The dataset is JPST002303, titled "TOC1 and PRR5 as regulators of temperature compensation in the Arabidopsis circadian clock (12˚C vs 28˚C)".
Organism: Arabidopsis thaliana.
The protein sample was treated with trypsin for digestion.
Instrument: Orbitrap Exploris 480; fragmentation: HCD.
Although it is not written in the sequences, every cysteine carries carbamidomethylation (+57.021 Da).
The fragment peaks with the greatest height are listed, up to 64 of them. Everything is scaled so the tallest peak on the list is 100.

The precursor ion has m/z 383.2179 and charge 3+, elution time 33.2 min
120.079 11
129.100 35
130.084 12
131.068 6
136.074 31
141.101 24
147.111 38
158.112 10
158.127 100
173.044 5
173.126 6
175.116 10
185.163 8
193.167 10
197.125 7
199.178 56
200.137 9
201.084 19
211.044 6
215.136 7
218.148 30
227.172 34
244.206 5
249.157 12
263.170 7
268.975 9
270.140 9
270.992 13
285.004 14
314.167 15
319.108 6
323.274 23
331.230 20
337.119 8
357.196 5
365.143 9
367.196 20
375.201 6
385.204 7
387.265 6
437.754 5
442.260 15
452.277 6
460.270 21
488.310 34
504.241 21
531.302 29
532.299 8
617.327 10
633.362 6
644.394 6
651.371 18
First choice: M(+15.99)KVEIAELAK
Chance of being right: 99%
Mass error: +0.0 ppm
Intensity explained: 33%
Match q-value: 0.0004
Order not shown by the fragments: M1-V3
Peak labels: y1 147.111; y2 218.148; y3 331.230; y4 460.270; y5 531.302; y6 644.394; b3 375.201; b4 504.241; b5 617.327; y1-H2O 129.100; y1-NH3 130.084; y2-H2O 200.137; y4-H2O 442.260; internal-EIA 314.167; internal-AELA 385.204